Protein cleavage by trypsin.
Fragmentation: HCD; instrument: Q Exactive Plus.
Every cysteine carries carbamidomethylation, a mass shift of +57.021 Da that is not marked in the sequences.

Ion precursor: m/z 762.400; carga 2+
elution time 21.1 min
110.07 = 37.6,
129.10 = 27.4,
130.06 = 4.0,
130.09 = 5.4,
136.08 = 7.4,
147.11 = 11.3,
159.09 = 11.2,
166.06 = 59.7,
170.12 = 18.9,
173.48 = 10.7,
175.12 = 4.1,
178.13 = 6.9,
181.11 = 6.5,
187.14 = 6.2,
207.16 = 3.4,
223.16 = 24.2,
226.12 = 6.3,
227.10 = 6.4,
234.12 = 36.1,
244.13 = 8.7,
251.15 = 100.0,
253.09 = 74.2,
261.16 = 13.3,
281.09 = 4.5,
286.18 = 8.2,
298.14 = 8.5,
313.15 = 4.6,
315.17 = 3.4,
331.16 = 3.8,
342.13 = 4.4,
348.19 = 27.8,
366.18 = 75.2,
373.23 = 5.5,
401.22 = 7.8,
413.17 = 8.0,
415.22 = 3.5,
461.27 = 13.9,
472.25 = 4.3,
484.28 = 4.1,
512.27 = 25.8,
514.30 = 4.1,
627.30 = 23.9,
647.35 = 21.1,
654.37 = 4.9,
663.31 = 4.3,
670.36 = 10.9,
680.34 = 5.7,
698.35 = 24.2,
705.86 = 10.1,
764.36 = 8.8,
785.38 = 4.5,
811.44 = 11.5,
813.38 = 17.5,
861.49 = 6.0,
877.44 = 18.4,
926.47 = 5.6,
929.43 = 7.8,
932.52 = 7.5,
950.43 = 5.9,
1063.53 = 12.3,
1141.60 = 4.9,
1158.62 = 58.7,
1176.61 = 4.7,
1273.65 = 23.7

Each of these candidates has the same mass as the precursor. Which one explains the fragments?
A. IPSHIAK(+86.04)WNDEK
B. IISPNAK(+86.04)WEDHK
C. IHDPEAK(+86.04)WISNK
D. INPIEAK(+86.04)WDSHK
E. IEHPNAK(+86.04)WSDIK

Option C, IHDPEAK(+86.04)WISNK. The number of matched b and y ions is 2 for A, 2 for B, 16 for C, 2 for D and 2 for E.

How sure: 0.90
Ions assigned: 147.11 is y1 +K, 261.16 is y2 +N, 348.19 is y3 +S, 461.27 is y4 +I, 647.35 is y5 +W, 861.49 is y6 +K(+86.04), 932.52 is y7 +A, 1158.62 is y9 +PE, 1273.65 is y10 +D, 705.86 is y11²⁺ +H, 251.15 is b2 +IH, 366.18 is b3 +D, 663.31 is b6 +PEA, 877.44 is b7 +K(+86.04), 1063.53 is b8 +W, 1176.61 is b9 +I, 129.10 is y1-H2O, 130.09 is y1-NH3, 244.13 is y2-NH3, 331.16 is y3-NH3, 1141.60 is y9-NH3, 680.34 is b11-H2O²⁺, 223.16 is a2, 227.10 is int(PE), 253.09 is int(HD), 286.18 is int(AK(+86.04)), 298.14 is int(PEA), 315.17 is int(ISN), 342.13 is int(DPE), 373.23 is int(K(+86.04)W-CO), 401.22 is int(K(+86.04)W), 413.17 is int(DPEA), 415.22 is int(EAK(+86.04)), 472.25 is int(AK(+86.04)W), 512.27 is int(PEAK(+86.04)), 698.35 is int(PEAK(+86.04)W), 811.44 is int(PEAK(+86.04)WI), 110.07 is imm H, 159.09 is imm W